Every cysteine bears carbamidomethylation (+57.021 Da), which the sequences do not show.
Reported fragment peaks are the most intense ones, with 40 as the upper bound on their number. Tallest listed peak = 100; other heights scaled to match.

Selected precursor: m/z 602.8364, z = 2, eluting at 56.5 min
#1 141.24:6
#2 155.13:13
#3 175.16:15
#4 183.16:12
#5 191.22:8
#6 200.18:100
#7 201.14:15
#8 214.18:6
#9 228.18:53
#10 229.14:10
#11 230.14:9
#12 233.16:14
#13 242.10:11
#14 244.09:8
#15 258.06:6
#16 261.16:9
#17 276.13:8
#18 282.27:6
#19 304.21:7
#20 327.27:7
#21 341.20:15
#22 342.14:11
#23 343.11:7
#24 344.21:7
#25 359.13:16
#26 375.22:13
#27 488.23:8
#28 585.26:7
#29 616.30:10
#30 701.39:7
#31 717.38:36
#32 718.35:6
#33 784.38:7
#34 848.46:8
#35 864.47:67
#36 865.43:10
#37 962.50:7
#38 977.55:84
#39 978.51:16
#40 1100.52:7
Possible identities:
#1 NILFTQELAR - 0.99
Theoretical neutral mass: 1203.6612 Da
Mass error: -2.4 ppm
Share of listed intensity explained: 65%
Bond coverage: 5 of 9
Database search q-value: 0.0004
From protein: Retinol dehydrogenase 11 (RDH11, Q8TC12)
Organism: Homo sapiens
Specificity: one end was not made by the enzyme
Annotated peaks: {"y1": 175.16, "a2": 200.18, "b2 or y2-H2O": 228.18, "b3": 341.20, "y3 or y6²⁺": 359.13, "y4 or b4": 488.23, "y5": 616.30, "y6": 717.38, "y6 isotope": 718.35, "y7": 864.47, "y7 isotope": 865.43, "y8": 977.55, "y8 isotope": 978.51}

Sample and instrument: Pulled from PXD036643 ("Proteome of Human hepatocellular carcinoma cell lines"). The sample was prepared from Homo sapiens. Recorded for this sample: run type: fraction series; strain: HCCLM3; material: cultured cells; health: hepatocellular carcinoma; medium: DMEM with 10% fetal bovine serum; extract: whole-cell lysate tryptic peptides, high-pH reversed-phase fractionated; fraction: 5. Proteolysis was carried out with trypsin. Mass spectrometer Q Exactive HF, fragmentation HCD. Expect fragment mass errors of up to 0.5 m/z.